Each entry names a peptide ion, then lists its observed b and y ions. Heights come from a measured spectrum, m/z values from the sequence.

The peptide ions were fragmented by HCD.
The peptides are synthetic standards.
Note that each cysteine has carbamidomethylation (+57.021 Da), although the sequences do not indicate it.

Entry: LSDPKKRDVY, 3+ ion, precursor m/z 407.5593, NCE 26
182.081 <0.02> (y1); 201.123 <0.03> (b2); 271.153 <0.01> (b5^2+); 281.150 <0.02> (y2); 316.150 <0.05> (b3)
340.690 <0.01> (y5^2+); 404.737 <0.02> (y6^2+); 413.251 <0.01> (b7^2+); 453.264 <1.00> (y7^2+); 470.764 <0.02> (b8^2+)
510.777 <0.11> (y8^2+); 520.298 <0.02> (b9^2+); 552.278 <0.01> (y4); 554.293 <0.82> (y9^2+); 680.373 <0.04> (y5)
808.468 <0.01> (y6); 905.520 <0.01> (y7)

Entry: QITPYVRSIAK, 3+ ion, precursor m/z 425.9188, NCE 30
147.113 <0.26> (y1); 218.150 <0.13> (y2); 242.150 <0.03> (b2); 287.687 <0.01> (y5^2+); 337.221 <0.03> (y6^2+)
418.266 <0.01> (y4); 418.753 <0.14> (y7^2+); 467.279 <1.00> (y8^2+); 517.803 <0.42> (y9^2+); 565.322 <0.05> (b10^2+)
574.367 <0.05> (y5); 603.314 <0.05> (b5); 673.436 <0.12> (y6); 836.499 <0.15> (y7); 933.552 <0.07> (y8)

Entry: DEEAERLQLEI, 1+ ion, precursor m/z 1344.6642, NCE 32
245.077 <0.10> (b2); 374.119 <0.16> (b3); 445.157 <0.20> (b4); 502.287 <0.05> (y4); 574.199 <0.14> (b5)
730.300 <0.36> (b6); 771.472 <0.47> (y6); 843.384 <0.10> (b7); 900.515 <0.06> (y7); 971.552 <0.40> (y8)
1084.527 <0.06> (b9); 1100.595 <0.36> (y9); 1213.570 <0.29> (b10); 1229.637 <1.00> (y10)

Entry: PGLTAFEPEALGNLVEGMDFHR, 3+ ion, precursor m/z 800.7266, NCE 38
155.081 <0.41> (b2); 175.119 <0.47> (y1); 268.166 <0.35> (b3); 312.178 <0.17> (y2); 369.213 <0.17> (b4)
440.250 <0.22> (b5); 459.246 <0.68> (y3); 574.273 <0.19> (y4); 587.319 <0.20> (b6); 705.314 <0.07> (y5)
716.361 <0.47> (b7); 762.335 <0.70> (y6); 842.909 <0.06> (y15^2+); 891.378 <1.00> (y7); 942.457 <0.19> (b9)
990.446 <0.65> (y8); 1013.494 <0.26> (b10); 1103.530 <0.13> (y9); 1113.530 <0.03> (b21^2+); 1126.578 <0.06> (b11)
1183.599 <0.06> (b12); 1217.573 <0.09> (y10); 1274.595 <0.25> (y11); 1297.642 <0.12> (b13); 1387.679 <0.06> (y12)
1410.726 <0.04> (b14); 1458.716 <0.05> (y13); 1684.811 <0.03> (y15)

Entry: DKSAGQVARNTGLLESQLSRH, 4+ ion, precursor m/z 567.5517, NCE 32
156.077 <1.00> (y1); 243.133 <0.09> (y6^3+); 244.129 <0.18> (b2); 256.651 <0.06> (y4^2+); 312.178 <0.06> (y2)
331.161 <0.05> (b3); 364.196 <0.17> (y6^2+); 399.210 <0.34> (y3); 428.717 <0.06> (y7^2+); 485.259 <0.07> (y8^2+)
512.294 <0.39> (y4); 514.268 <0.10> (b10^2+); 514.274 <0.10> (b15^3+); 560.976 <0.06> (y15^3+); 593.302 <0.32> (b12^2+)
622.670 <0.05> (y17^3+); 640.353 <0.21> (y5); 646.349 <0.09> (y18^3+); 649.844 <0.78> (b13^2+); 675.359 <0.43> (y19^3+)
686.347 <0.05> (b7); 706.386 <0.27> (b14^2+); 727.385 <0.50> (y6); 770.908 <0.14> (b15^2+); 814.424 <0.07> (b16^2+)
856.427 <0.28> (y7)

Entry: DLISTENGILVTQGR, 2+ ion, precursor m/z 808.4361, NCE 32
175.119 <0.12> (y1); 229.118 <1.00> (b2); 232.140 <0.18> (y2); 342.202 <0.38> (b3); 360.199 <0.15> (y3)
429.234 <0.10> (b4); 461.247 <0.87> (y4); 560.315 <0.44> (y5); 673.399 <0.97> (y6); 786.483 <0.22> (y7)
830.389 <0.06> (b8); 843.505 <0.75> (y8); 957.548 <0.46> (y9); 1086.590 <0.32> (y10); 1187.638 <0.22> (y11)
1274.670 <0.69> (y12); 1387.754 <0.03> (y13)

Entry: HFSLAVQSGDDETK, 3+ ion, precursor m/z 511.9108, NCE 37
147.113 <0.20> (y1); 248.160 <0.39> (y2); 285.135 <0.55> (b2); 372.167 <0.19> (b3); 377.203 <0.10> (y3)
485.251 <0.28> (b4); 492.230 <0.21> (y4); 556.288 <1.00> (b5); 607.257 <0.05> (y5); 655.356 <0.15> (b6)
664.278 <0.28> (y6); 751.310 <0.47> (y7)

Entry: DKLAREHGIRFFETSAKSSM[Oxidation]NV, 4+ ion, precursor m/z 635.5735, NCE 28
118.086 <0.34> (y1); 232.129 <0.17> (y2); 244.129 <0.21> (b2); 357.213 <0.14> (b3); 425.730 <0.12> (b7^2+)
454.241 <0.08> (b8^2+); 533.951 <0.27> (b13^3+); 567.634 <0.31> (b14^3+); 620.323 <0.67> (b16^3+); 681.324 <0.10> (y6)
713.394 <0.09> (b6); 728.360 <0.46> (y19^3+); 766.055 <1.00> (y20^3+); 770.055 <0.35> (b20^3+); 800.423 <0.26> (b13^2+)
808.069 <0.56> (b21^3+); 845.417 <0.26> (y15^2+); 894.463 <0.12> (b15^2+); 929.982 <0.24> (b16^2+)

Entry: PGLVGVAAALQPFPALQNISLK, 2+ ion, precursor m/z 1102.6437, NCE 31
147.113 <0.04> (y1); 155.081 <0.09> (b2); 260.197 <0.03> (y2); 268.166 <0.33> (b3); 347.229 <0.13> (y3)
367.234 <0.33> (b4); 424.255 <0.32> (b5); 460.313 <0.06> (y4); 523.324 <0.37> (b6); 574.356 <0.10> (y5)
594.361 <0.30> (b7); 665.398 <0.30> (b8); 702.414 <0.11> (y6); 736.435 <0.42> (b9); 815.499 <0.08> (y7)
849.519 <0.25> (b10); 977.578 <0.35> (b11); 983.588 <0.35> (y9); 1130.657 <0.04> (y10); 1221.699 <0.05> (b13)
1227.710 <1.00> (y11); 1355.768 <0.15> (y12); 1468.852 <0.16> (y13); 1539.889 <0.16> (y14); 1610.927 <0.13> (y15)
1681.964 <0.12> (y16)

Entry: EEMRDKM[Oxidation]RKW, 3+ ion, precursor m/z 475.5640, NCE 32
205.097 <0.24> (y1); 259.092 <0.13> (b2); 333.192 <0.10> (y2); 382.715 <0.70> (y5^2+); 489.293 <0.14> (y3)
518.279 <0.16> (y7^2+); 546.750 <0.14> (b8^2+); 583.800 <1.00> (y8^2+); 610.797 <0.80> (b9^2+); 636.329 <0.18> (y4)
648.321 <0.42> (y9^2+); 661.261 <0.46> (b5)

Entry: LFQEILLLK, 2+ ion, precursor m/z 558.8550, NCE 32
147.113 <0.48> (y1); 260.197 <0.28> (y2); 261.160 <0.47> (b2); 373.281 <0.39> (y3); 486.365 <0.24> (y4)
599.449 <0.32> (y5); 728.492 <0.75> (y6); 856.550 <1.00> (y7); 1003.619 <0.38> (y8)

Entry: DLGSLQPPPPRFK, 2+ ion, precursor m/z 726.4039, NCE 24
147.113 <0.01> (y1); 229.118 <0.02> (b2); 286.140 <0.02> (b3); 373.172 <0.09> (b4); 419.750 <0.07> (y7^2+)
483.780 <0.01> (y8^2+); 486.256 <0.10> (b5); 547.335 <0.02> (y4); 583.838 <0.02> (y10^2+); 612.348 <0.05> (y11^2+)
614.314 <0.21> (b6); 644.388 <0.04> (y5); 668.890 <0.07> (y12^2+); 711.367 <0.03> (b7); 741.441 <0.11> (y6)
808.420 <0.02> (b8); 838.493 <1.00> (y7); 905.473 <0.01> (b9); 966.552 <0.10> (y8); 1079.636 <0.02> (y9)

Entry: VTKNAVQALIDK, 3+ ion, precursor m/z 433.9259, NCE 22
147.113 <0.07> (y1); 201.123 <0.13> (b2); 244.658 <0.03> (y4^2+); 257.653 <0.05> (b5^2+); 262.140 <0.19> (y2)
280.176 <0.02> (y5^2+); 307.187 <0.22> (b6^2+); 329.218 <0.01> (b3); 344.205 <0.15> (y6^2+); 371.216 <0.20> (b7^2+)
375.224 <0.22> (y3); 393.740 <0.04> (y7^2+); 406.735 <0.09> (b8^2+); 463.277 <0.01> (b9^2+); 488.308 <0.28> (y4)
514.298 <0.41> (b5); 550.327 <0.44> (y10^2+); 559.345 <0.76> (y5); 600.851 <1.00> (y11^2+); 613.367 <0.22> (b6)
687.404 <0.90> (y6); 741.425 <0.03> (b7); 786.472 <0.02> (y7); 812.462 <0.06> (b8); 857.509 <0.01> (y8)
925.547 <0.01> (b9); 971.552 <0.12> (y9)

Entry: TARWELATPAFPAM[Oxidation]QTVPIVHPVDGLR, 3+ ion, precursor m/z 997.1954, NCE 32
173.092 <0.01> (b2); 175.119 <0.09> (y1); 288.203 <0.01> (y2); 328.690 <0.01> (y6^2+); 329.193 <0.04> (b3)
345.224 <0.41> (y3); 397.219 <0.07> (y7^2+); 446.754 <0.03> (y8^2+); 460.251 <0.05> (y4); 465.246 <0.03> (b8^2+)
513.772 <0.02> (b9^2+); 515.273 <0.01> (b4); 549.291 <0.04> (b10^2+); 551.822 <0.28> (y10^2+); 559.320 <0.02> (y5)
601.356 <0.03> (y11^2+); 622.825 <0.03> (b11^2+); 644.315 <0.08> (b5); 656.373 <0.40> (y6); 671.351 <0.03> (b12^2+)
757.399 <0.06> (b6); 780.387 <0.02> (b14^2+); 793.432 <0.21> (y7); 828.436 <0.11> (b7); 844.417 <0.02> (b15^2+)
873.472 <0.05> (y16^2+); 892.500 <0.10> (y8); 894.941 <0.02> (b16^2+); 929.484 <0.32> (b8); 1005.584 <0.04> (y9)
1097.574 <0.18> (b10); 1102.637 <1.00> (y10); 1201.705 <0.10> (y11); 1244.642 <0.50> (b11); 1302.753 <0.08> (y12)
1412.732 <0.08> (b13); 1430.811 <0.05> (y13); 1559.767 <0.02> (b14); 1887.942 <0.02> (b17)